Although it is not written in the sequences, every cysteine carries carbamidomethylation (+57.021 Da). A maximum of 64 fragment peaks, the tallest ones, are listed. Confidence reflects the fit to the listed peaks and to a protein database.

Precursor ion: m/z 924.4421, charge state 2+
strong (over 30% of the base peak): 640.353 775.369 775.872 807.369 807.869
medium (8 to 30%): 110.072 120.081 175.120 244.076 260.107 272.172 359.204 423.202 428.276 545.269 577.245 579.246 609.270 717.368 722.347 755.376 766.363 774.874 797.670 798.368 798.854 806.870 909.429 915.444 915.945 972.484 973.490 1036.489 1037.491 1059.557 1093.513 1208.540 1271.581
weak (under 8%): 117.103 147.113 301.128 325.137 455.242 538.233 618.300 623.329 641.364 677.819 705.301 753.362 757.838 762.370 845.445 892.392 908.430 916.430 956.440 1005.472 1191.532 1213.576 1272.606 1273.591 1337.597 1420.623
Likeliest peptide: FGLHYVNFDDPDRPR
Match probability: 0.99
Lower-ranked matches: -
Calculated mass: 1846.8751 Da
Share of listed intensity explained: 25%
Backbone bonds with an ion: 8 of 14
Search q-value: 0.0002
Neutral mass: 1846.870 Da
Order not shown by the fragments: F1-H4, N7-D9, P11-D12
Assignments: 640.353 y(5), 1208.540 b(10), 915.945 p-NH3²⁺, 755.376 y(6), 428.276 y(3), 1093.513 b(9), 175.120 y(1), 120.081 Imm-F, 110.072 Imm-H, 915.444 p-H2O²⁺, 272.172 y(2), 717.368 b(6), 455.242 b(4), 618.300 b(5), 1420.623 b(12), 623.329 y(5)-NH3, 1213.576 y(10)-NH3

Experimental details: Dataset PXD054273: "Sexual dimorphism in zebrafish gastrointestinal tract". Species: Danio rerio. Sample conditions: material: gastrointestinal tract. The proteins had been digested by trypsin. Spectra were acquired by HCD fragmentation; the instrument was Q Exactive HF.